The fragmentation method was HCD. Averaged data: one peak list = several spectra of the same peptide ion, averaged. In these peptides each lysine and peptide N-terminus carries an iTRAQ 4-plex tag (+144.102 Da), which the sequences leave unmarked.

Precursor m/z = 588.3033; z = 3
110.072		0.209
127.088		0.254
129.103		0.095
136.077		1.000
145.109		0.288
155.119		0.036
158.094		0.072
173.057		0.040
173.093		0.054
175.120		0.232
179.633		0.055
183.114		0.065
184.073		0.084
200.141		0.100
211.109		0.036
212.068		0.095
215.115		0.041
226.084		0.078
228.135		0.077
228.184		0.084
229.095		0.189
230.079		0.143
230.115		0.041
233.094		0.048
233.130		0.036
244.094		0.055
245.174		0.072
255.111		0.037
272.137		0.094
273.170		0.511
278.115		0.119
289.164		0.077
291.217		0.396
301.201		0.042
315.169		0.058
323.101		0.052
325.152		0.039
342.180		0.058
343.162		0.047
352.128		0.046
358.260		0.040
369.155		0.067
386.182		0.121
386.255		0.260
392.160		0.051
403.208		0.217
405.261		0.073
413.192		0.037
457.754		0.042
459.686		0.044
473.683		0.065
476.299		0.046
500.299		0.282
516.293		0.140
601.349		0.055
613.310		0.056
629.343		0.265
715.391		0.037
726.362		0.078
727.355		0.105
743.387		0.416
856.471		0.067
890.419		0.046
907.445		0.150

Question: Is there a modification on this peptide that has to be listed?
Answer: No modification to report.

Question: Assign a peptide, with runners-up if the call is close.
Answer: QINENIYNNINNR
ID confidence: very high, 99%

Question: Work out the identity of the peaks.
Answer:
136.077: Y immonium
273.170: b1+
743.387: b5+
145.109: tag ion
500.299: b3+
629.343: b4+
386.255: b2+
175.120: y1+
403.208: y3+
229.095: NN internal
907.445: y7+
516.293: y4+
386.182: y3-NH3+
278.115: YN internal
727.355: y6-NH3+
200.141: IN-CO internal
272.137: y2-NH3+
726.362: b5-NH3+
226.084: NE-H2O internal
228.135: IN internal
289.164: y2+
245.174: a1+
158.094: y1-NH3+
856.471: b6+
342.180: NNI internal
613.310: y5-NH3+
601.349: a4+
244.094: NE internal
392.160: YNN internal
890.419: y7-NH3+
358.260: a2+
715.391: a5+